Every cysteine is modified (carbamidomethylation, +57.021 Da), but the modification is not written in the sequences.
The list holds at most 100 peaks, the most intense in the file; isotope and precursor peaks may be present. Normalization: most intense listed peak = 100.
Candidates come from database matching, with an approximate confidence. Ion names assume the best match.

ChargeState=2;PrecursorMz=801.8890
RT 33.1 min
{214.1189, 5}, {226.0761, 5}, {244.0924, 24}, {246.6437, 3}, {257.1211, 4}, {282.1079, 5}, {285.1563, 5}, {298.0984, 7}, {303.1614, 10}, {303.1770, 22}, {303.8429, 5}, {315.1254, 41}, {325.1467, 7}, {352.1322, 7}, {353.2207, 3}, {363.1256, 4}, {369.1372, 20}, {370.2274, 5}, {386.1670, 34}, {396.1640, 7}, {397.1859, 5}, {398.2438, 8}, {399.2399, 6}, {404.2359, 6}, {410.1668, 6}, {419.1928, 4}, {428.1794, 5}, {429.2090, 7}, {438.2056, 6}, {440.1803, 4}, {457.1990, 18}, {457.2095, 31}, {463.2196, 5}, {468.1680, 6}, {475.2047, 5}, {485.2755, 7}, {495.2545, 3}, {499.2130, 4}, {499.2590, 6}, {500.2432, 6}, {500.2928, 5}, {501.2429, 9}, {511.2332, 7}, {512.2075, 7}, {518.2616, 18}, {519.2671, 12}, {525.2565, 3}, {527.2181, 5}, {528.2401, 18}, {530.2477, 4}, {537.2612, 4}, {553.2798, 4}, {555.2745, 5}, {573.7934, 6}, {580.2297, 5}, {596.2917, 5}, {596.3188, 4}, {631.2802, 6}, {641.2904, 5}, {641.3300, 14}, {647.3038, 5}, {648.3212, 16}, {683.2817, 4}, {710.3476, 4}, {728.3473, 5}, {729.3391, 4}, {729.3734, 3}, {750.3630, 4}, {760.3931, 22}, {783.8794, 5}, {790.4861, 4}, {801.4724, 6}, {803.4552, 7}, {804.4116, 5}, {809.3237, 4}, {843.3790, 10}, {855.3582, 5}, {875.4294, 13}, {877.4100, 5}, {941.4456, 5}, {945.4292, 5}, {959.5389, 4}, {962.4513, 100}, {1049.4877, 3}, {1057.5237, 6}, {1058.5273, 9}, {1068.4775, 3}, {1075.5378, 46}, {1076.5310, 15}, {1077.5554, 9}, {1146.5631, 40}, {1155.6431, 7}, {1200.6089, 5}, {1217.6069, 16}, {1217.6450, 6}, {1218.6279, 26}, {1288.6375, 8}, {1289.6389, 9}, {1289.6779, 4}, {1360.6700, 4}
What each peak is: 214.12 int(AAA); 244.09 b2; 285.16 int(AAAA); 298.10 b3-NH3; 303.18 y2; 315.13 b3; 369.14 b4-NH3; 386.17 b4; 429.21 y7-H2O²⁺; 438.21 y7²⁺; 440.18 b5-NH3; 457.20 b5; 500.24 a6; 501.24 y4-NH3; 518.26 y4; 519.27 y4 iso1; 528.24 b6; 573.79 y10²⁺; 641.33 b7; 647.30 y5; 710.35 b8-H2O; 728.35 b8; 760.39 y6; 843.38 b9; 875.43 y7; 945.43 y8-NH3; 962.45 y8; 1057.52 y9-H2O; 1058.53 y9-NH3; 1068.48 b11-NH3; 1075.54 y9; 1146.56 y10; 1200.61 y11-NH3; 1217.61 y11; 1288.64 y12; 1289.64 y12 iso1
Leading candidate: NEAAAALSDIENTQR (prob. 99%)
Mods: none | Formula: C64H107N21O27 | Share of listed intensity explained: 59% | Bonds covered: 11 of 14 | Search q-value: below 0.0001 | Protein match: Uncharacterized protein (CCNA_00113, A0A0H3C590) | Neutral mass: 1601.763 Da

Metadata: organism=Caulobacter vibrioides NA1000. Experimental condition: strain: NA1000; material: whole cells. The enzyme used for digestion was trypsin. Tandem mass spectra were obtained on timsTOF Pro.